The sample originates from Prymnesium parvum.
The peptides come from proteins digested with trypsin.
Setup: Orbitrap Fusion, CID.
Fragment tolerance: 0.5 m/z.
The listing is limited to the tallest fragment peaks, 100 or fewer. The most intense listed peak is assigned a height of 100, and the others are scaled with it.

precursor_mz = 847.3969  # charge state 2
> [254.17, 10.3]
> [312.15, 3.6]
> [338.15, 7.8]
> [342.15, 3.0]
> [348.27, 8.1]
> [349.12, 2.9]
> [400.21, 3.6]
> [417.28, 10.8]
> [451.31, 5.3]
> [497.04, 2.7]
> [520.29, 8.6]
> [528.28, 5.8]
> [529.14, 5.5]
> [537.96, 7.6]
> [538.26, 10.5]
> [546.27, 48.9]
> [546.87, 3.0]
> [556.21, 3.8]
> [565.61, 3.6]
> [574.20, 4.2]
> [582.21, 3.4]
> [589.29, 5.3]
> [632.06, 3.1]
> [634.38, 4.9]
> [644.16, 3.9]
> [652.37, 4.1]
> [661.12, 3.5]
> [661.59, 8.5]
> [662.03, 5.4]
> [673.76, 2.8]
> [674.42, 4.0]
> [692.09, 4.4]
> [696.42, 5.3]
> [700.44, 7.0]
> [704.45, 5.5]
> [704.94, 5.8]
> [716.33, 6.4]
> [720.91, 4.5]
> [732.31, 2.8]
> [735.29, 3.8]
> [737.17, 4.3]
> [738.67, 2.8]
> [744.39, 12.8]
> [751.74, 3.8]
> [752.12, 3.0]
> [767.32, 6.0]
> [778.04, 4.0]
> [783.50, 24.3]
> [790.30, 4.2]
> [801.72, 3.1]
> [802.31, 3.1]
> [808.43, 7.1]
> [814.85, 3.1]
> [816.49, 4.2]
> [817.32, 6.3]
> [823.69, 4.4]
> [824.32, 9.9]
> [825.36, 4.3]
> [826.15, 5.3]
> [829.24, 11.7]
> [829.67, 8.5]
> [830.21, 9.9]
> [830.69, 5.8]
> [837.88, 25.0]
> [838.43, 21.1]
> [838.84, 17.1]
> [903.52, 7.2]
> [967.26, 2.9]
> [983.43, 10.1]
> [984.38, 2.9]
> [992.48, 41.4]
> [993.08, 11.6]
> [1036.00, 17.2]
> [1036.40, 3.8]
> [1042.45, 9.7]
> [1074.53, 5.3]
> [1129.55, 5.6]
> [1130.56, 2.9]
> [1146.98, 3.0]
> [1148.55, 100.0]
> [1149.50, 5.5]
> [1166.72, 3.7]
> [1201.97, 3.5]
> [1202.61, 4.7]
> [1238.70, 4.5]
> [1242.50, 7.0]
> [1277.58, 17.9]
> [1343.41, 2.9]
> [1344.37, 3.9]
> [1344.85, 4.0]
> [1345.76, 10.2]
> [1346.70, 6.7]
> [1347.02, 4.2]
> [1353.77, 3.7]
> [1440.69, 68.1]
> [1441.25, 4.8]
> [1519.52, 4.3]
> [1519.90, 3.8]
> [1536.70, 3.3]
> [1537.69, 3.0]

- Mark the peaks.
  - 417.28: y4
- 546.27: y5 +E
- 824.32: y7 +YD
- 1042.45: y9 +SM
- 1129.55: y10 +S
- 1242.50: y11 +L
- 1440.69: y13 +PT
- 254.17: b2 +PR
- 652.37: b6
- 1148.55: b10
- 1277.58: b11 +E
- 400.21: y4-NH3
- 528.28: y5-H2O
- 634.38: b6-H2O
- 838.43: precursor-H2O^2
- 825.36: y7 13C
- 1149.50: b10 13C

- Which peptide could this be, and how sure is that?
  PRPTLSSMYDENGAR
Probability correct: 99%

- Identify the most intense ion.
  The peak at m/z 1148.55 is assigned to b10, which represents the first 10 residues (PRPTLSSMYD), charge 1+.

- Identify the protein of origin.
  RRM domain-containing protein (AB1Y20_016262, A0AB34IC98), residues 104 to 118.